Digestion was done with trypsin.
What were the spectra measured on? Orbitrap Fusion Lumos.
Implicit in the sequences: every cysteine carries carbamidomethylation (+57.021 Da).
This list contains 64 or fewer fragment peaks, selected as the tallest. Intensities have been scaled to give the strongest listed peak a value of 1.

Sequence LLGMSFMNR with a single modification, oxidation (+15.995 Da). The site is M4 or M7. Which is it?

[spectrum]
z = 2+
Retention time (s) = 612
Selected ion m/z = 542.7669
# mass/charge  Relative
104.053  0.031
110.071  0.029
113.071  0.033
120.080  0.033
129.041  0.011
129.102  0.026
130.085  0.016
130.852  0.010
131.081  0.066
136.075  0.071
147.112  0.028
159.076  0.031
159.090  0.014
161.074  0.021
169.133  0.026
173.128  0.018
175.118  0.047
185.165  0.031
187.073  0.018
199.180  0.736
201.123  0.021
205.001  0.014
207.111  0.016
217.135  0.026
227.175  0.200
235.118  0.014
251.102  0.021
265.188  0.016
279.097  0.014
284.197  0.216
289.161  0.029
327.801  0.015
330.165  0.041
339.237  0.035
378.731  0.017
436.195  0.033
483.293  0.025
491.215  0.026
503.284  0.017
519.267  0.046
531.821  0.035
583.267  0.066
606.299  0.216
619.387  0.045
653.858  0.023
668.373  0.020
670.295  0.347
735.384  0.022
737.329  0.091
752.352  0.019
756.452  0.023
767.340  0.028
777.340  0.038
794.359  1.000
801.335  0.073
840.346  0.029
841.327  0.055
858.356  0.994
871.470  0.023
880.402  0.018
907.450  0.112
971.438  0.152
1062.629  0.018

The modified site is M7, giving LLGMSFM(+15.99)NR. Ion(s) y3+ at 436.195, y4+ at 583.267 and y5+ at 670.295: match for M7, no match for M4.

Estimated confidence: confident, 99%
What each peak is:
175.118  y1+
289.161  y2+
436.195  y3+
583.267  y4+
670.295  y5+
801.335  y6+
858.356  y7+
971.438  y8+
227.175  b2+
284.197  b3+
519.267  y4-CH4SO+
606.299  y5-CH4SO+
794.359  y7-CH4SO+
840.346  y7-H2O+
841.327  y7-NH3+
199.180  a2+
104.053  imm M
120.080  imm F